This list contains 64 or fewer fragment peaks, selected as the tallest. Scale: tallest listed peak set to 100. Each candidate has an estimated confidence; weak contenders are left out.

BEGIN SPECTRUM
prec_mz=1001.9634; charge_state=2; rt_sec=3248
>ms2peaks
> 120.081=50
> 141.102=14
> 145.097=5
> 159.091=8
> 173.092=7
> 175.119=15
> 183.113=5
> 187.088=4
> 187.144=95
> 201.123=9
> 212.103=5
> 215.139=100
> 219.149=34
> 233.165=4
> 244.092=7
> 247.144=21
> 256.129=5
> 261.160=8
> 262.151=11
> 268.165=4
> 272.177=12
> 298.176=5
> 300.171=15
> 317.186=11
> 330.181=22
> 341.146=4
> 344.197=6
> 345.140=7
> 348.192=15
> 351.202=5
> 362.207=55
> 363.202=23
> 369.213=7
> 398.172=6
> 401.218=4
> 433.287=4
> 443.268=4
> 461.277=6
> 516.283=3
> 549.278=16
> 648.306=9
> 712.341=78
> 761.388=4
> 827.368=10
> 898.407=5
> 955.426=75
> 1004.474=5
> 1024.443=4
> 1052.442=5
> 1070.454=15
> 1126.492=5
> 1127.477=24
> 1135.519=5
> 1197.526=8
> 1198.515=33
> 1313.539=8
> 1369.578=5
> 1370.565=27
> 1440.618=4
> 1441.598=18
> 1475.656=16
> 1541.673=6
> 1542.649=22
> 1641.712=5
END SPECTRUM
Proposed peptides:
#1 IWLDPNEMNEISNANSR 90%
Monoisotopic mass: 2001.9214 Da
Intensity explained: 10%
Cleavages seen: 8 of 16
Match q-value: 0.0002
Measured neutral mass: 2001.912 Da
Explained peaks: 1475.656 = y13, 175.119 = y1, 300.171 = b2, 272.177 = a2, 262.151 = y2, 648.306 = y6, 159.091 = immonium W, 1135.519 = y10, 1004.474 = y9, 761.388 = y7

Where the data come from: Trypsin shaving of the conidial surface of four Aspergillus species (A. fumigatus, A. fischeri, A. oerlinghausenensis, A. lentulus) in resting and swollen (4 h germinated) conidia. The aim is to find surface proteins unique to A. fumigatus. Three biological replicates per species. Recorded for this sample: material: conidial surface peptides (trypsin shaving); medium: potato dextrose agar. Digestion was done with trypsin. The peptides were measured on Q Exactive HF.